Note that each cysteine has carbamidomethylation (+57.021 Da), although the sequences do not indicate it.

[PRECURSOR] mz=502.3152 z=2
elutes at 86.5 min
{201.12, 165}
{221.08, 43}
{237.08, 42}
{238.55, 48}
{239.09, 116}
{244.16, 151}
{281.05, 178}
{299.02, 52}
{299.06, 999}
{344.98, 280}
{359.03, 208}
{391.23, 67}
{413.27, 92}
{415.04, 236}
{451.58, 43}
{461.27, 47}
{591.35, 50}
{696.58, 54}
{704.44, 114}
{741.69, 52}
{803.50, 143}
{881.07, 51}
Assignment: SLVLK(lac)FPK (moderate, 75%); else something else (very weak, 25%)
Peaks accounted for:
mz,ion
201.12,b2
244.16,y2
391.23,y3
413.27,b4
461.27,int. LK(lac)F
591.35,y4
704.44,y5
803.50,y6

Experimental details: This sample is of Homo sapiens origin. The study asks whether the sirtuins SIRT1 and SIRT3 remove lysine lactylation (Kla) and which proteins they target. Proteins from wild-type, SIRT1 knockout and SIRT3 knockout HepG2 cells were digested, and lactylated or acetylated peptides were enriched with pan-specific antibodies and quantified. Sample details: strain: HepG2; material: cells; health: hepatoblastoma; genotype: wild type; extract: lysine lactylation peptide enrichment (pan anti-Kla). Protease used: trypsin. The instrument was Q Exactive HF, and the fragmentation method was HCD.